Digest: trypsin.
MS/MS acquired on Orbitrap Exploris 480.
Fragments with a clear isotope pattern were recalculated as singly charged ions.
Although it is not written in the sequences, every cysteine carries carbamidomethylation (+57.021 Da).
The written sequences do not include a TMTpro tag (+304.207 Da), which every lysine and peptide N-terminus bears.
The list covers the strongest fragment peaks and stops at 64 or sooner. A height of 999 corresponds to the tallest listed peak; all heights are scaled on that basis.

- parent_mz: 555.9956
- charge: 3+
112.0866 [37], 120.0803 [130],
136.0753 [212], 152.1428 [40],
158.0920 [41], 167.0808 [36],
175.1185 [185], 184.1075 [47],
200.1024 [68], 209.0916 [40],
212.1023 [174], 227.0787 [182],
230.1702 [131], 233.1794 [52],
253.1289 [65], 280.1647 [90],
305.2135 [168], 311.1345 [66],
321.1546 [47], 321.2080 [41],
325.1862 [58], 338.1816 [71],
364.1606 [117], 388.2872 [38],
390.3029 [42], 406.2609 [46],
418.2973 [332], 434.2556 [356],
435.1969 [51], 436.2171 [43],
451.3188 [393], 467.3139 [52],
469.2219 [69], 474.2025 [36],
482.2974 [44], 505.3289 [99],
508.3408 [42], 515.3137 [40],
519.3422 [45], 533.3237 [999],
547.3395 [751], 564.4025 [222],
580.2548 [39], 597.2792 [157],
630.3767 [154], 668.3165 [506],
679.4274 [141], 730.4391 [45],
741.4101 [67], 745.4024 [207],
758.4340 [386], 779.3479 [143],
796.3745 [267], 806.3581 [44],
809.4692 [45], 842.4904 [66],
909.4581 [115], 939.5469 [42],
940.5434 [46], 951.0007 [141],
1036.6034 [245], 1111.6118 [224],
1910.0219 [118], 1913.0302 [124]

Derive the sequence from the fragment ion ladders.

Charge 3+ and m/z 555.9956 put the neutral mass of the precursor at 1664.965 Da.

y ladder from the C-terminus, baseline water + proton = 19.018:
y1 451.3188: +432.3010 = K(+304.21)
y2 564.4025: +113.0837 = L/I
y3 679.4274: +115.0249 = D
y4 842.4904: +163.0630 = Y
y5 939.5469: +97.0565 = P
y6 1036.6034: +97.0565 = P
Subtracting the last y ion from MH+: 629.37 = residues not identified by this step

b fragments, read from the N-terminus, starting with one proton (1.007):
b1 434.2556: +433.2483 = E with the terminal +304.21
b2 533.3237: +99.0681 = V
b3 630.3767: +97.0530 = P

Match = EVPPPYDIK, mass (calc.) = 1664.963 Da. These steps cannot tell L from I.

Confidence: firm, 99%
Peaks accounted for: Imm-Y at 136.0753, intact tag at 305.2135, a1 at 406.2609, b1 at 434.2556, y1 at 451.3188, a2 at 505.3289, b2-H2O at 515.3137, b2 at 533.3237, y2 at 564.4025, b3 at 630.3767, y3 at 679.4274, y4 at 842.4904, y5 at 939.5469, y5 isotope at 940.5434, y6 at 1036.6034